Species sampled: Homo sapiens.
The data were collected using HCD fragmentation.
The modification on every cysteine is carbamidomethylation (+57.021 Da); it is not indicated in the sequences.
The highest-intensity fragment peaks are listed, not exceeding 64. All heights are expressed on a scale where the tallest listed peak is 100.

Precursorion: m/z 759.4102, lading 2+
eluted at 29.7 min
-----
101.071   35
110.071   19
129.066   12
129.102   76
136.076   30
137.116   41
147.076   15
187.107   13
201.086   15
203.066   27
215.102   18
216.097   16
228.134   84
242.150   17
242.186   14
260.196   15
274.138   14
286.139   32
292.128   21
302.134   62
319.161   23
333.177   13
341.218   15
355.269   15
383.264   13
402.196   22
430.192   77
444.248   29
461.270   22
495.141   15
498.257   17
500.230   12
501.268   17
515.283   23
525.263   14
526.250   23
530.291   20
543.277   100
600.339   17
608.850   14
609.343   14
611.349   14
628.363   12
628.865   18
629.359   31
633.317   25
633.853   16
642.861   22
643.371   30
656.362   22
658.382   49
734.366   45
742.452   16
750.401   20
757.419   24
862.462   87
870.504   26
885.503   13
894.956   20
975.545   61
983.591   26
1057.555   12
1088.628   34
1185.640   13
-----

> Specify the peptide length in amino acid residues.
The peptide is 15 residues long.

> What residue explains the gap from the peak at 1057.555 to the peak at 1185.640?
Gap: 128.085 | Match: lysine (K) | Residue mass: 128.095

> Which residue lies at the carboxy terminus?
Serine, i.e. S.

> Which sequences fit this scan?
SDVQLIKTGDKVGAS (confidence 99%)

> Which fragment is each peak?
101.07 Imm-Q; 129.07 GA internal; 187.11 DV-CO internal; 203.07 b2; 215.10 DV internal; 216.10 y3-H2O; 228.13 VQ internal; 242.15 QL internal; 242.19 IK internal; 274.14 a3; 302.13 b3; 333.18 y4; 341.22 VQL internal; 355.27 LIK internal; 402.20 a4; 430.19 b4; 444.25 y5-NH3; 461.27 y5; 515.28 a5; 525.26 b5-H2O; 526.25 b5-NH3; 543.28 b5; 600.34 y12-NH3^2; 608.85 y12^2; 628.36 a6; 633.32 y7; 633.85 b12-H2O^2; 642.86 b12^2; 656.36 b6; 658.38 y13^2; 734.37 y8; 750.40 prec-H2O^2; 862.46 y9; 885.50 b8; 975.55 y10; 1057.56 b10; 1088.63 y11; 1185.64 b11

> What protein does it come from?
Putative ribosomal protein uL10-like (RPLP0P6, Q8NHW5), residues 156 to 170 (shared; other genes: 1).

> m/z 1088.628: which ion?
The ion y11 accounts for m/z 1088.628: the last 11 residues (LIKTGDKVGAS), charge 1+.

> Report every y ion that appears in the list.
y4, y5, y7, y8, y9, y10, y11, y12 and y13.

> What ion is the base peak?
Peak m/z 543.277 -> b5: the first 5 residues (SDVQL), charge 1+.